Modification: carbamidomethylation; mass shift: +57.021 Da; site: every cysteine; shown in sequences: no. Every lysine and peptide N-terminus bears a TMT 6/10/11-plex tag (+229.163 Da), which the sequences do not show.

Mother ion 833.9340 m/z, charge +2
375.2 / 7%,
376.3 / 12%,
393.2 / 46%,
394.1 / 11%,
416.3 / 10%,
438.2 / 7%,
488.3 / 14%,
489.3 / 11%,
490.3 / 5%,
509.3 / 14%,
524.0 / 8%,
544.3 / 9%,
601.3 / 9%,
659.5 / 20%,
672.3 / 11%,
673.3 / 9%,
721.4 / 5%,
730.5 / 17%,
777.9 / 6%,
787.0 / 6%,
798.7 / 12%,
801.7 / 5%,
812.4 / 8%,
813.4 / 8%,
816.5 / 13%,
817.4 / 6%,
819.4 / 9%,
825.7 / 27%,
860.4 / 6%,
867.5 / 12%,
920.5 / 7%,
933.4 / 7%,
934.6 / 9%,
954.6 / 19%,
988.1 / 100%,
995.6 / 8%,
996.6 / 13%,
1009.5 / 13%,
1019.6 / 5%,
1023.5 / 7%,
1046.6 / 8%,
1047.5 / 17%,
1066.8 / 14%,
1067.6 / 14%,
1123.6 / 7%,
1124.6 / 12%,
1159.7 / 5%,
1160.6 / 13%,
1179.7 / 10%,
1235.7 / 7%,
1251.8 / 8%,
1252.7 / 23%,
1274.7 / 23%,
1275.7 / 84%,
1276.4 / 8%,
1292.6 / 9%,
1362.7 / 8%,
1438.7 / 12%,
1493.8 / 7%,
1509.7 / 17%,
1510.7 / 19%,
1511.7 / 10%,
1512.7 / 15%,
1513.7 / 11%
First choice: WQQFNILDSMR
Probability: 99%
Chemical formula: C72[13C]4H116N19[15N]O20S
Theoretical neutral mass: 1665.8500 Da
Mass error: +2.1 ppm
Explained intensity: 19%
Bonds covered: 8 of 10
Observed mass: 1665.853 Da
Peak labels:
375.2 / 7% [y3-H2O],
376.3 / 12% [none],
393.2 / 46% [y3],
394.1 / 11% [y3 isotope],
416.3 / 10% [b1],
438.2 / 7% [none],
488.3 / 14% [none],
489.3 / 11% [none],
490.3 / 5% [none],
509.3 / 14% [none],
524.0 / 8% [none],
544.3 / 9% [b2],
601.3 / 9% [none],
659.5 / 20% [none],
672.3 / 11% [b3],
673.3 / 9% [none],
721.4 / 5% [none],
730.5 / 17% [none],
777.9 / 6% [none],
787.0 / 6% [none],
798.7 / 12% [none],
801.7 / 5% [none],
812.4 / 8% [none],
813.4 / 8% [none],
816.5 / 13% [none],
817.4 / 6% [none],
819.4 / 9% [b4],
825.7 / 27% [none],
860.4 / 6% [none],
867.5 / 12% [none],
920.5 / 7% [none],
933.4 / 7% [b5],
934.6 / 9% [none],
954.6 / 19% [none],
988.1 / 100% [none],
995.6 / 8% [y8],
996.6 / 13% [none],
1009.5 / 13% [none],
1019.6 / 5% [none],
1023.5 / 7% [none],
1046.6 / 8% [b6],
1047.5 / 17% [none],
1066.8 / 14% [none],
1067.6 / 14% [none],
1123.6 / 7% [y9],
1124.6 / 12% [none],
1159.7 / 5% [b7],
1160.6 / 13% [none],
1179.7 / 10% [none],
1235.7 / 7% [none],
1251.8 / 8% [y10],
1252.7 / 23% [none],
1274.7 / 23% [b8],
1275.7 / 84% [none],
1276.4 / 8% [none],
1292.6 / 9% [none],
1362.7 / 8% [none],
1438.7 / 12% [none],
1493.8 / 7% [none],
1509.7 / 17% [none],
1510.7 / 19% [none],
1511.7 / 10% [none],
1512.7 / 15% [none],
1513.7 / 11% [none]

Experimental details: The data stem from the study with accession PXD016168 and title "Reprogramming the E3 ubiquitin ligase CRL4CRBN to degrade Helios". The sample was prepared from Homo sapiens. Experimental condition: run type: fraction series; strain: Jurkat; material: cells; health: T-cell acute lymphoblastic leukemia cell line; time: 4 hours; tmt channels: vehicle (DMSO) x3, ALV1 1 µM, ALV2 1 µM; fraction: 3. Digestion protease: trypsin. The instrument in this experiment was Orbitrap Fusion Lumos; ions were fragmented by CID. Fragment m/z values are accurate only to about 0.5.